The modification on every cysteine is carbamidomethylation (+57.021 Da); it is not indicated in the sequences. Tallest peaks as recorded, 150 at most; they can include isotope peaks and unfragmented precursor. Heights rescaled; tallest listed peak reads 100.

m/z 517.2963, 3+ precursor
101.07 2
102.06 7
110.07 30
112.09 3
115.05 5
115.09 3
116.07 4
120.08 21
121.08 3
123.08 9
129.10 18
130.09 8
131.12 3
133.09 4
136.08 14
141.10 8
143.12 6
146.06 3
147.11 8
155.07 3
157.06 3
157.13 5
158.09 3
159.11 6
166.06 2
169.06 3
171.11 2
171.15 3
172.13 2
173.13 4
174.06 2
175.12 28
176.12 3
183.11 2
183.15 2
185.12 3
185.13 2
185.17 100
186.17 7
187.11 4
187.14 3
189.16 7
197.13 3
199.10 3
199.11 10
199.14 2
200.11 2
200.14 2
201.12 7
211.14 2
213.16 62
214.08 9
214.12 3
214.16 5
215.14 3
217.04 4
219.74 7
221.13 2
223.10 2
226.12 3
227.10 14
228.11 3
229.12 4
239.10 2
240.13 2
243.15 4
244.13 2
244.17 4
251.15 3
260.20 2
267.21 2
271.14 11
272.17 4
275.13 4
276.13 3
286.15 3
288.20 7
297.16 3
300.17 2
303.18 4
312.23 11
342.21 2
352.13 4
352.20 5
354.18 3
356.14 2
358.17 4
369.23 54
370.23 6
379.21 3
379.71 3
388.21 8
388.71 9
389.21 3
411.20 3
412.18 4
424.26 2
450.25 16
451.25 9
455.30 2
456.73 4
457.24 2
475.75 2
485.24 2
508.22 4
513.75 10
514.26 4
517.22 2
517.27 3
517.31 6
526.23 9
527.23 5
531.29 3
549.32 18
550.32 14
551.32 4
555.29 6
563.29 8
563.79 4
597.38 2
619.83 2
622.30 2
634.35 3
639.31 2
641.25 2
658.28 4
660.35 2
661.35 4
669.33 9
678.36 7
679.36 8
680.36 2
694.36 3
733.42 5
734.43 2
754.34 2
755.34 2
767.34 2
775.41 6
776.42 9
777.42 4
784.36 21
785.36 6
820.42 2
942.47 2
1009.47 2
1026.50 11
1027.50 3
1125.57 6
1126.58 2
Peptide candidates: {"LVVLVK[GG]DNGEPPR": 0.99}
PTMs: a diglycine remnant of ubiquitin on K6; Molecular formula: C68H116N20O21; Error: +3.0 ppm; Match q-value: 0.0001; Neutral mass: 1548.867 Da
Fragment assignments:
- y1+, 175.12
- y2+, 272.17
- y3+, 369.23
- y3++, 185.12
- y5+, 555.29
- y6+, 669.33
- y7+, 784.36
- y8+, 1026.50
- y8++, 513.75
- y9+, 1125.57
- y9++, 563.29
- y10++, 619.83
- b2+, 213.16
- b3+, 312.23
- y1-NH3+, 158.09
- y3-NH3+, 352.20
- y7-NH3+, 767.34
- y8-NH3+, 1009.47
- a2+, 185.17
- internal VV-CO, 171.15
- internal EP-CO, 199.11
- internal VV, 199.14
- internal EP, 227.10
- internal VK[GG], 342.21
- internal K[GG]D, 358.17
- internal LVK[GG], 455.30
- internal VK[GG]D, 457.24
- immonium E, 102.06
- immonium R-NH3, 112.09
- y1+ isotope, 176.12
- a2+ isotope, 186.17
- internal EP-CO isotope, 200.11
- b2+ isotope, 214.16
- internal EP isotope, 228.11
- y3+ isotope, 370.23
- y8++ isotope, 514.26
- y9++ isotope, 563.79
- y7+ isotope, 785.36
- y8+ isotope, 1027.50
- y9+ isotope, 1126.58

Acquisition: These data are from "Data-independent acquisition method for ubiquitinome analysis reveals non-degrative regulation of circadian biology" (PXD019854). Biological source: Homo sapiens. Recorded for this sample: strain: U2OS; material: cells; treatment: MG132 (proteasome inhibitor); dose: 10 µM; time: 4 h; medium: DMEM with 10% fetal bovine serum; extract: diGly (K-ε-GG) antibody enrichment; fraction: pool P2. Enzyme: trypsin. Mass spectrometer Q Exactive, fragmentation HCD.